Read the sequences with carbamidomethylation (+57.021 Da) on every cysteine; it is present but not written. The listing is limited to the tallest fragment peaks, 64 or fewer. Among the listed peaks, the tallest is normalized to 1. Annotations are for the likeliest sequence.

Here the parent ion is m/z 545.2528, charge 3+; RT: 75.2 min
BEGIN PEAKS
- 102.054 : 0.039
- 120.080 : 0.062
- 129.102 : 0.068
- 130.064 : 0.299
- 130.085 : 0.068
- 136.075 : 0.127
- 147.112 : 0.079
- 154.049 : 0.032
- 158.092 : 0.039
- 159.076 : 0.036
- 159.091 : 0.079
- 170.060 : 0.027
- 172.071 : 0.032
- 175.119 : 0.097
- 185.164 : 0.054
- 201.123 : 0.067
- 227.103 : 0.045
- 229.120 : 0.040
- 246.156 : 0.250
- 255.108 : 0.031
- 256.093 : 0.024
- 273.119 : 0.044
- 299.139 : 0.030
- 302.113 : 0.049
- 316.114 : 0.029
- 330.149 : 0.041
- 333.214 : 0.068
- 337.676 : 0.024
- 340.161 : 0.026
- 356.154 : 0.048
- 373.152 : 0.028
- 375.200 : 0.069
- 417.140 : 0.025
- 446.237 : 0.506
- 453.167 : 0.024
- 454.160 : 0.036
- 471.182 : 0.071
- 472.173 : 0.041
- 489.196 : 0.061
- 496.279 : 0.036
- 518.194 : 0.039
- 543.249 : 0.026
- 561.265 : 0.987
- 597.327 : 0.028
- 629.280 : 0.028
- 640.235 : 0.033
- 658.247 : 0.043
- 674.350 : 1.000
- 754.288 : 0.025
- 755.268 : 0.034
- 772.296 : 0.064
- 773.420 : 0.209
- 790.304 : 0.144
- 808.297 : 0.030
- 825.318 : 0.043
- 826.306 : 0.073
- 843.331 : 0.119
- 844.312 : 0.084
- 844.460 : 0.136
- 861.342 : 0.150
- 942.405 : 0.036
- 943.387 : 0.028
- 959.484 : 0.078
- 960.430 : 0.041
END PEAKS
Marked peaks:
175.119: y1
246.156: y2
375.200: y3
446.237: y4
561.265: y5
674.350: y6
337.676: y6^2+
773.420: y7
844.460: y8
959.484: y9
172.071: b2
273.119: b3
489.196: b5
790.304: b7
861.342: b8
158.092: y1-NH3
543.249: y5-H2O
255.108: b3-H2O
256.093: b3-NH3
356.154: b4-H2O
471.182: b5-H2O
472.173: b5-NH3
658.247: b6-NH3
772.296: b7-H2O
843.331: b8-H2O
844.312: b8-NH3
942.405: b9-H2O
943.387: b9-NH3
159.076: int(GT)
201.123: int(ID-CO)
229.120: int(ID)
302.113: int(DW)
316.114: int(DAE)
373.152: int(WDA)
417.140: int(DWD)
518.194: int(TDWD)
102.054: imm(E)
159.091: imm(W)
Peptide matches:
#1 NGTTDWDAVIDAEAR (0.99)
Modified residues: none | Error: -0.9 ppm | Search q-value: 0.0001 | Precursor neutral mass: 1632.737 Da | Residues the ladder does not order: N1-G2, T4-D5

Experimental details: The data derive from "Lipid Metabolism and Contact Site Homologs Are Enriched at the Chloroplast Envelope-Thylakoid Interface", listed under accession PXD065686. The sample was sourced from Lathyrus oleraceus. Digestion of the proteins employed trypsin. Instrument for these spectra: Orbitrap Eclipse.